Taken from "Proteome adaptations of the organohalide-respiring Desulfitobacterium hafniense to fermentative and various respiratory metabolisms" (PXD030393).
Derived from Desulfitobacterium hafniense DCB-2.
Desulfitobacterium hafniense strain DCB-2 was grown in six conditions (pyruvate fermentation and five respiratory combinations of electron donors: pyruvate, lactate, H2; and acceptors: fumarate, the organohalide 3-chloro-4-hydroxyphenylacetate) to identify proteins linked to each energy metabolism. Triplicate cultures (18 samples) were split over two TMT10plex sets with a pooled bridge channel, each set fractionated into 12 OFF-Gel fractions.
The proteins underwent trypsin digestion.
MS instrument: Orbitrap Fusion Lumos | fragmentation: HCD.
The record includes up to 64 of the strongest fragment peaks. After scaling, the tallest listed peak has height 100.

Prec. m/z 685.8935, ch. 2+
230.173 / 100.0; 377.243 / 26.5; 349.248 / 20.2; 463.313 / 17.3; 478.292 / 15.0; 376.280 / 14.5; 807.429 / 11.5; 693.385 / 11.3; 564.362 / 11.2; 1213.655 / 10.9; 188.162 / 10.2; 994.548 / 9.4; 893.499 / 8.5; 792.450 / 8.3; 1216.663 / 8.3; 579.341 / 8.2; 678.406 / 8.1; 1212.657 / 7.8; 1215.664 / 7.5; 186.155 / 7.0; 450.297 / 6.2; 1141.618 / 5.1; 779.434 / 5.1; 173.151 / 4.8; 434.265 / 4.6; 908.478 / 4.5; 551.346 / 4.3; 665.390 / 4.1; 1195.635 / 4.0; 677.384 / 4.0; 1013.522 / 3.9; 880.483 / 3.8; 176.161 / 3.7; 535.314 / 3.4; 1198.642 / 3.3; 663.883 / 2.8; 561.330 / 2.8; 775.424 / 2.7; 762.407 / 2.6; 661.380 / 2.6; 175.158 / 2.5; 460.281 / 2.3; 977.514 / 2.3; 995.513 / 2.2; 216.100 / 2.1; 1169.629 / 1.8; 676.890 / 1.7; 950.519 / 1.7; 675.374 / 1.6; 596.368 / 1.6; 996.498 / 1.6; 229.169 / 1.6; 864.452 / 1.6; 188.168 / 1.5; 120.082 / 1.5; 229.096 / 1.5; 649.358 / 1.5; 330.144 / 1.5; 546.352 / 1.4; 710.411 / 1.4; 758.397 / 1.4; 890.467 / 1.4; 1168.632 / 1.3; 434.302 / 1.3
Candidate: [TMT6plex]-FTTNNTSK[TMT6plex] 99%
PTMs: a TMT 6/10/11-plex tag on the N-terminus and a TMT 6/10/11-plex tag on K8; Formula: C54[13C]8H101N13[15N]2O19; Precursor mass error: +8.5 ppm; Intensity explained: 75%; Cleavages seen: 7 of 7; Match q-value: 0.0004; From protein: Nucleotide sugar dehydrogenase (Dhaf_4504, B8FWK7); Taxon: Desulfitobacterium hafniense; Measured neutral mass: 1369.772 Da; Residues the ladder does not order: none
Fragment assignments:
230.173 / 100.0 [intact tag]; 377.243 / 26.5 [b1]; 349.248 / 20.2 [a1]; 463.313 / 17.3 [y2]; 478.292 / 15.0 [b2]; 376.280 / 14.5 [y1]; 807.429 / 11.5 [b5]; 693.385 / 11.3 [b4]; 564.362 / 11.2 [y3]; 1213.655 / 10.9 [unknown]; 188.162 / 10.2 [unknown]; 994.548 / 9.4 [y7]; 893.499 / 8.5 [y6]; 792.450 / 8.3 [y5]; 1216.663 / 8.3 [unknown]; 579.341 / 8.2 [b3]; 678.406 / 8.1 [y4]; 1212.657 / 7.8 [unknown]; 1215.664 / 7.5 [unknown]; 186.155 / 7.0 [unknown]; 450.297 / 6.2 [a2]; 1141.618 / 5.1 [unknown]; 779.434 / 5.1 [a5]; 173.151 / 4.8 [unknown]; 434.265 / 4.6 [unknown]; 908.478 / 4.5 [b6]; 551.346 / 4.3 [a3]; 665.390 / 4.1 [a4]; 1195.635 / 4.0 [unknown]; 677.384 / 4.0 [parent-NH3²⁺]; 1013.522 / 3.9 [unknown]; 880.483 / 3.8 [a6]; 176.161 / 3.7 [unknown]; 535.314 / 3.4 [unknown]; 1198.642 / 3.3 [unknown]; 663.883 / 2.8 [unknown]; 561.330 / 2.8 [b3-H2O]; 775.424 / 2.7 [y5-NH3]; 762.407 / 2.6 [unknown]; 661.380 / 2.6 [y4-NH3]; 175.158 / 2.5 [unknown]; 460.281 / 2.3 [b2-H2O]; 977.514 / 2.3 [y7-NH3]; 995.513 / 2.2 [b7]; 216.100 / 2.1 [int TN]; 1169.629 / 1.8 [unknown]; 676.890 / 1.7 [parent-H2O²⁺]; 950.519 / 1.7 [unknown]; 675.374 / 1.6 [b4-H2O]; 596.368 / 1.6 [unknown]; 996.498 / 1.6 [unknown]; 229.169 / 1.6 [unknown]; 864.452 / 1.6 [unknown]; 188.168 / 1.5 [unknown]; 120.082 / 1.5 [F immonium]; 229.096 / 1.5 [int NN]; 649.358 / 1.5 [unknown]; 330.144 / 1.5 [int TNN]; 546.352 / 1.4 [y3-H2O]; 710.411 / 1.4 [unknown]; 758.397 / 1.4 [unknown]; 890.467 / 1.4 [b6-H2O]; 1168.632 / 1.3 [unknown]; 434.302 / 1.3 [unknown]